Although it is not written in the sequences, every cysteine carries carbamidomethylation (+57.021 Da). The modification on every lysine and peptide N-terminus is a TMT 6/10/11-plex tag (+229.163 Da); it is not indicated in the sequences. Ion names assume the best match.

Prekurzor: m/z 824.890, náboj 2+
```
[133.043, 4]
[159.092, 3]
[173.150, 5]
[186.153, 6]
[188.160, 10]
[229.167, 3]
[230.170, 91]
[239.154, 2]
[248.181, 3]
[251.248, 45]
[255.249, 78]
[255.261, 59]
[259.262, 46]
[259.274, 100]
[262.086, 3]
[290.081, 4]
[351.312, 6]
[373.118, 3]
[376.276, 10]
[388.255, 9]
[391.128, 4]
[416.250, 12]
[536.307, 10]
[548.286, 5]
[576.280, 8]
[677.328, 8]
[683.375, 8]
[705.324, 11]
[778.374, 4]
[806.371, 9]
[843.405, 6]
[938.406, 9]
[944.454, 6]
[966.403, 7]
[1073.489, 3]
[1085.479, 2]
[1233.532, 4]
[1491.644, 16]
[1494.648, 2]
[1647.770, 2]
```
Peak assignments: 376.28 (y1 +K), 536.31 (y2 +C), 683.38 (y3 +F), 843.41 (y4 +C), 944.45 (y5 +T), 1073.49 (y6 +E), 1233.53 (y7 +C), 416.25 (b1 +W), 576.28 (b2 +C), 705.32 (b3 +E), 806.37 (b4 +T), 966.40 (b5 +C), 388.26 (a1), 548.29 (a2), 677.33 (a3), 778.37 (a4), 938.41 (a5), 133.04 (immonium C(cam)), 159.09 (immonium W), 230.17 (whole tag)
Candidate: WCETCFCK
Estimated confidence: 99%
Modifications: only the fixed ones
Elemental formula: C66[13C]8H111N15[15N]2O19S3
Calculated monoisotopic mass: 1647.7613 Da
Protein match: alpha-L-fucosidase (MGAL_10B080170, A0A8B6CAK9)
Position in protein: 21-28
Observed mass: 1647.765 Da

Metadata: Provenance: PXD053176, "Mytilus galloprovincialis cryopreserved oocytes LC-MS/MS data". Biological source: Mytilus galloprovincialis. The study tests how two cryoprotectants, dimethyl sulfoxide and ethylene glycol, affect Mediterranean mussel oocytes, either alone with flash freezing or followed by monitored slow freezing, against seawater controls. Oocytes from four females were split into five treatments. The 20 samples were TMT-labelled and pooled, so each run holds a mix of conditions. Conditions of this sample: material: oocytes; multiplexed conditions: seawater control, DMSO 1.5 M, ethylene glycol 1.5 M, each cryoprotectant with flash freezing or monitored slow freezing; fraction: 6. Proteins were digested with trypsin. The experiment used LTQ Orbitrap Elite as its mass spectrometer.